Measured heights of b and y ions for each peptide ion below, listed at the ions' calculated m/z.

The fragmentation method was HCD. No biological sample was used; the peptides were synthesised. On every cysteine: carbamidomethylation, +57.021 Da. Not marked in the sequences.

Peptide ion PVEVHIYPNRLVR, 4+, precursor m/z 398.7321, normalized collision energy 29
175.119;130 = y1
197.128;200 = b2
274.187;30 = y2
281.653;200 = b5 2+
326.171;190 = b3
338.195;50 = b6 2+
377.738;589 = y6 2+
387.271;40 = y3
389.896;569 = y9 3+
422.919;250 = y10 3+
425.239;80 = b4
459.269;839 = y7 2+
465.933;100 = y11 3+
498.956;460 = y12 3+
515.811;999 = y8 2+
562.298;180 = b5
584.341;509 = y9 2+
633.875;290 = y10 2+
657.415;50 = y5
698.396;190 = y11 2+

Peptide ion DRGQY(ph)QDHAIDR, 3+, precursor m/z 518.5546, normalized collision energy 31
175.119;395 = y1
272.135;176 = b2
290.146;99 = y2
306.167;593 = y5 2+
329.157;22 = b3
350.626;77 = b5 2+
363.680;110 = y6 2+
403.230;428 = y3
414.655;22 = b6 2+
457.215;285 = b4
472.169;11 = b7 2+
474.267;999 = y4
540.698;472 = b8 2+
549.224;77 = y8 2+
576.217;230 = b9 2+
611.326;263 = y5
632.759;132 = b10 2+
641.764;307 = y10 2+
690.272;307 = b11 2+
700.245;154 = b5
726.353;165 = y6
828.304;154 = b6
854.411;33 = y7
943.331;483 = b7

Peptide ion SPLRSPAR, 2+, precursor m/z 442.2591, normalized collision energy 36
175.119;999 = y1
185.092;340 = b2
293.675;70 = y5 2+
298.176;30 = b3
343.209;240 = y3
350.217;140 = y6 2+
355.203;30 = b7 2+
398.743;140 = y7 2+
430.241;649 = y4
454.277;230 = b4
541.309;120 = b5
709.399;290 = b7

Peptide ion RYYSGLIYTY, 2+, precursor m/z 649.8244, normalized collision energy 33
182.081;350 = y1
283.129;519 = y2
370.690;10 = b6 2+
427.232;10 = b7 2+
446.192;40 = y3
483.235;10 = b3
559.276;30 = y4
570.267;10 = b4
627.289;140 = b5
740.373;679 = b6
853.457;999 = b7
1016.520;390 = b8
1117.568;70 = b9

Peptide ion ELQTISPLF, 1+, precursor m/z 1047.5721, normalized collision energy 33
243.134;240 = b2
279.170;320 = y2
371.193;679 = b3
376.223;959 = y3
463.255;999 = y4
472.240;819 = b4
585.324;100 = b5
672.356;160 = b6

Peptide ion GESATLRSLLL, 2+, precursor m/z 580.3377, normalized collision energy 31
132.102;390 = y1
187.071;579 = b2
245.186;440 = y2
274.103;170 = b3
458.248;40 = b9 2+
601.403;240 = y5
714.487;330 = y6
715.373;170 = b7
802.405;190 = b8
815.535;909 = y7
886.572;430 = y8
915.489;999 = b9
973.604;989 = y9
1028.573;450 = b10

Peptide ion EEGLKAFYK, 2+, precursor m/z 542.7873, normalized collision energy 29
147.113;779 = y1
259.092;240 = b2
310.176;450 = y2
316.114;150 = b3
328.692;30 = y5 2+
385.234;30 = y6 2+
413.745;729 = y7 2+
429.198;40 = b4
457.245;270 = y3
478.266;509 = y8 2+
528.282;599 = y4
628.330;120 = b6
656.377;589 = y5
769.461;100 = y6
775.398;180 = b7
826.482;999 = y7
938.462;190 = b8
955.525;90 = y8

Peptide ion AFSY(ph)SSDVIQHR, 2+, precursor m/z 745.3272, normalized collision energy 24
175.119;150 = y1
219.113;110 = b2
306.145;60 = b3
312.178;190 = y2
440.236;360 = y3
549.174;70 = b4
553.320;300 = y4
592.758;170 = y9 2+
636.274;999 = y10 2+
652.389;210 = y5
709.809;250 = y11 2+
767.416;110 = y6
838.266;150 = b7
854.448;200 = y7
937.334;130 = b8
941.480;250 = y8
1050.418;90 = b9
1178.477;30 = b10
1184.510;70 = y9
1271.542;210 = y10
1315.535;60 = b11

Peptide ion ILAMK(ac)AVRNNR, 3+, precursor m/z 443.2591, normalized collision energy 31
175.119;30 = y1
227.175;40 = b2
365.209;10 = y6 2+
403.205;20 = y3
450.262;30 = y7 2+
515.782;120 = y8 2+
551.301;999 = y9 2+
607.843;440 = y10 2+

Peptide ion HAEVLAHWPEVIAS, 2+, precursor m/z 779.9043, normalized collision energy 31
209.103;400 = b2
338.146;120 = b3
379.701;190 = b7 2+
437.214;120 = b4
472.741;280 = b8 2+
521.267;80 = b9 2+
550.298;120 = b5
585.788;989 = b10 2+
615.335;110 = y6
621.336;679 = b6
635.322;999 = b11 2+
691.864;200 = b12 2+
758.394;440 = b7
801.414;70 = y7
944.474;420 = b8
1170.569;110 = b10
1269.637;140 = b11

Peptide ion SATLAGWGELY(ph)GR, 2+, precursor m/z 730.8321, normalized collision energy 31
159.076;100 = b2
175.119;70 = y1
232.140;50 = y2
260.124;270 = b3
373.208;70 = b4
444.245;20 = b5
475.170;90 = y3
588.254;150 = y4
687.346;20 = b7
717.297;20 = y5
774.318;679 = y6
960.398;330 = y7
1017.419;999 = y8
1088.456;629 = y9
1201.540;90 = y10
1302.588;20 = y11

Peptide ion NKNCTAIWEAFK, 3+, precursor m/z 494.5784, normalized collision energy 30
147.113;170 = y1
243.145;70 = b2
259.113;20 = b4 2+
294.181;210 = y2
309.637;70 = b5 2+
340.674;50 = y5 2+
345.155;30 = b6 2+
357.188;70 = b3
365.218;310 = y3
397.216;30 = y6 2+
483.258;20 = y8 2+
494.261;450 = y4
517.219;60 = b4
618.266;60 = b5
680.340;999 = y5
684.342;270 = y11 2+
689.304;300 = b6
793.424;500 = y6
802.388;60 = b7
864.461;200 = y7

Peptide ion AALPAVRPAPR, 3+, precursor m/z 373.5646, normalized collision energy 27
143.081;60 = b2
175.119;10 = y1
256.166;10 = b3
348.219;20 = y6 2+
383.738;80 = y7 2+
424.255;50 = b5
432.264;999 = y8 2+
440.262;40 = y4
488.806;270 = y9 2+
524.325;120 = y10 2+

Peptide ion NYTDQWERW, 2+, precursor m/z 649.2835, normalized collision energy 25
205.097;100 = y1
278.114;300 = b2
361.198;130 = y2
379.161;80 = b3
490.241;140 = y3
494.188;20 = b4
510.730;30 = y7 2+
547.239;30 = b8 2+
592.262;70 = y8 2+
622.247;20 = b5
676.320;240 = y4
804.379;170 = y5
808.326;30 = b6
919.406;400 = y6
1020.453;999 = y7
1093.470;80 = b8
1183.517;30 = y8